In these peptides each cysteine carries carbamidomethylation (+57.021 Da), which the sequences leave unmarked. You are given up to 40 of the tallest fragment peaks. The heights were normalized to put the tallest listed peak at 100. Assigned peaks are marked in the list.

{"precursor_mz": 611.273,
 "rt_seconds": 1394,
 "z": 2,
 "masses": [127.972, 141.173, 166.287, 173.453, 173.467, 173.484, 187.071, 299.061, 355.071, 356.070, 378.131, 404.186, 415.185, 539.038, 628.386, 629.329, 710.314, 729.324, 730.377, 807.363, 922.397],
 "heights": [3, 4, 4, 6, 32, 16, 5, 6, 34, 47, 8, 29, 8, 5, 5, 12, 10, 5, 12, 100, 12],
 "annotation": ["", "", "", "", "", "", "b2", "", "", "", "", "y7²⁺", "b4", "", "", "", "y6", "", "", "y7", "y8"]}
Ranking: {"ADLDPGYEEGR": 0.90}
Modified residues: none
Chemical formula: C51H76N14O21
Bond coverage: 4 of 10
Source protein: Nuclear cap-binding protein subunit 2 (cbc2, B6JXD6)
Residues: 105-115
Order taken from the database: A1-D2, G6-R11

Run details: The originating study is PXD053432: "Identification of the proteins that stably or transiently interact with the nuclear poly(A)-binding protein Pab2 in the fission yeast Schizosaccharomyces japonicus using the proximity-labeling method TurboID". The analysed material came from Schizosaccharomyces japonicus. The study asks which proteins stably or transiently associate with the nuclear poly(A)-binding protein Pab2 in fission yeast Schizosaccharomyces japonicus, as part of work on Pab2's role in centromeric heterochromatin. Biotinylated proteins from a strain expressing Pab2-TurboID were compared with those from the untagged parental strain. The sample: material: vegetative cells; genotype: Pab2-TurboID fusion; treatment: bait: Pab2-TurboID proximity labeling; extract: streptavidin enrichment of biotinylated proteins. The proteins were cleaved with trypsin. Fragmentation was carried out by HCD, with Orbitrap Fusion as the instrument.